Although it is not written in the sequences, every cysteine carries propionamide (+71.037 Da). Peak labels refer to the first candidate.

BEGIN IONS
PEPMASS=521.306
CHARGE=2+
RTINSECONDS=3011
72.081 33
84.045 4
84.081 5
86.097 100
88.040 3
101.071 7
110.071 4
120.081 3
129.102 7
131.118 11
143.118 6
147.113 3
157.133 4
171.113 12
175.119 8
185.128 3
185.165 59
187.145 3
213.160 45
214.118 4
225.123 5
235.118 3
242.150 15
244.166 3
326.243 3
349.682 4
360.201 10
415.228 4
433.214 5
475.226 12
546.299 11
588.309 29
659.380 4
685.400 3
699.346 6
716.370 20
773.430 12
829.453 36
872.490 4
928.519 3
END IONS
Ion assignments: y1+ +R 175.119, y3+ +NA 360.201, y4+ +D 475.226, y5+ +I 588.309, y6+ +Q 716.370, y7+ +L 829.453, y7++ 415.228, y8+ +V 928.519, b2+ +IV 213.160, b3+ +L 326.243, y6-NH3+ 699.346, y6-H2O++ 349.682, a2+ 185.165, internal-LQ 242.150, Imm-V 72.081, Imm-Q-NH3 84.045, Imm-L/I 86.097, Imm-D 88.040, Imm-Q 101.071
Proposed peptides:
1) IVLQIDNAR - 50%
2) LVLQIDNAR - 50%
Precursor neutral mass: 1040.597 Da

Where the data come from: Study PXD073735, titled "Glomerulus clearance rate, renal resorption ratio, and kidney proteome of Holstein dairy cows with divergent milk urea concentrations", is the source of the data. Derived from Bos taurus. The sample: strain: German Holstein; material: kidney cortex and medulla; medium: total mixed ration, 15% crude protein. Enzyme used for proteolysis: trypsin. MS used: Q Exactive HF.